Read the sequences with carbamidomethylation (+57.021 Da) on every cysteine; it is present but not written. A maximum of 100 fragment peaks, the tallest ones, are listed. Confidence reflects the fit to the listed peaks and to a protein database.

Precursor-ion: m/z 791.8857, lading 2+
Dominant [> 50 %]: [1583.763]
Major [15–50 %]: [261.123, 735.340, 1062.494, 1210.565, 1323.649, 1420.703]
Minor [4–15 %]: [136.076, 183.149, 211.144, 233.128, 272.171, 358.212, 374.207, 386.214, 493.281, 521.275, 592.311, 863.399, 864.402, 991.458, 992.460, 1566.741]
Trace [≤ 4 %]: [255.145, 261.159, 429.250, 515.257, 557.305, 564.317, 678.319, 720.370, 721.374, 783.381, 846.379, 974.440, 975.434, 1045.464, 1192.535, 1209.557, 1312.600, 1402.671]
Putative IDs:
#1 YPIFAQQGYENPR (confidence 0.99)
Chemical formula: C73H103N19O21
Calculated mass: 1581.7576 Da
Mass error: -0.5 ppm
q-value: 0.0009
Cleavage: one end was not made by the enzyme
Residues the ladder does not order: Y1-P2, P12-R13
Peak labels: 1062.494: y9, 261.123: b2, 735.340: y6, 374.207: b3, 991.458: y8, 233.128: a2, 521.275: b4, 863.399: y7, 272.171: y2, 358.212: int PIF, 136.076: immonium Y, 592.311: b5, 386.214: y3, 493.281: a4, 429.250: int PIFA, 1402.671: y12-NH3, 678.319: y5, 564.317: a5, 515.257: y4, 846.379: y7-NH3, 1192.535: y10-NH3, 255.145: y2-NH3, 1209.557: y10, 557.305: int PIFAQ, 974.440: y8-NH3, 1045.464: y9-NH3, 720.370: b6

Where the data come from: The sample originates from Nicotiana benthamiana. Sample conditions: material: leaf nuclear fractions and isolated Cajal bodies; extract: fluorescence-activated sorted nuclei and particles, crosslink reversed; method: label-free, Orbitrap Exploris 480, top20 HCD; pooled peak list. Cleaved with trypsin. Where isotope peaks gave a fragment's charge, it was converted to its singly charged m/z.